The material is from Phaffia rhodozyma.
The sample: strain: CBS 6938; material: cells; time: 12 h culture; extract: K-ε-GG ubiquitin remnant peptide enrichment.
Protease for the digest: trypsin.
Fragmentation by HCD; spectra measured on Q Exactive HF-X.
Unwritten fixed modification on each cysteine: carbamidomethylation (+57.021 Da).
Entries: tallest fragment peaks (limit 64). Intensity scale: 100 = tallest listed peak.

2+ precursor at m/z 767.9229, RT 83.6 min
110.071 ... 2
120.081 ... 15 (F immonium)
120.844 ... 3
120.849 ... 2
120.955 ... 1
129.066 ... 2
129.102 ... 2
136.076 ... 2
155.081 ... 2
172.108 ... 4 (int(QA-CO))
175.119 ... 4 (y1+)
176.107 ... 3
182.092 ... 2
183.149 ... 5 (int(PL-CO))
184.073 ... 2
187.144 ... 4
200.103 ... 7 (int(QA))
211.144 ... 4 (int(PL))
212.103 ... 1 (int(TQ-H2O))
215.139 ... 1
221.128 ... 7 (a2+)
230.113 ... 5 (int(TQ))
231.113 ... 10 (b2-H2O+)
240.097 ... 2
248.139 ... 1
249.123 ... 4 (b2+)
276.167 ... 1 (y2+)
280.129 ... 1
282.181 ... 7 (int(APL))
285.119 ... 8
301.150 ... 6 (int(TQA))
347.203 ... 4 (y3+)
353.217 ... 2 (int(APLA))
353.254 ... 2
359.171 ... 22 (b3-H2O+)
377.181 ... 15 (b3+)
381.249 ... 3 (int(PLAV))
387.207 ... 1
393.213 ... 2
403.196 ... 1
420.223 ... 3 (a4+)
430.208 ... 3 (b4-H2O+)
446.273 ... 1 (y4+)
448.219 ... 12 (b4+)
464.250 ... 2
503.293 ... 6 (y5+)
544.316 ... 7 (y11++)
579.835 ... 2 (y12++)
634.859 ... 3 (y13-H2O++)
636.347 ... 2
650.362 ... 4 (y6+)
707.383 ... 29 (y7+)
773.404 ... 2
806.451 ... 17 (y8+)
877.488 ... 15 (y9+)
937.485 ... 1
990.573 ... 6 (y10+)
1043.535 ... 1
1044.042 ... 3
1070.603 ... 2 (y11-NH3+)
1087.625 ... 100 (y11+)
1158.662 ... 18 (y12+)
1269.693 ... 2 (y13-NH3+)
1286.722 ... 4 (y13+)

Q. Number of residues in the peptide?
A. A total of 15 residues.

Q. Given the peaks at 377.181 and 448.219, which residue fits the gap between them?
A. The separation is 71.038, consistent with alanine (A) at residue mass 71.037.

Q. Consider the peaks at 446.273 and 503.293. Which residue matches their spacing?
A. Subtraction gives 57.020, which matches the residue mass of glycine (G) (57.021).

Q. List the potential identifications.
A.
1) FTQAPLAVGFGVATR (confidence 99%)

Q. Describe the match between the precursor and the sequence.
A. The mass error is +0.6 ppm, as the calculated m/z is 767.9225.

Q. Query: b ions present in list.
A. b2, b3 and b4.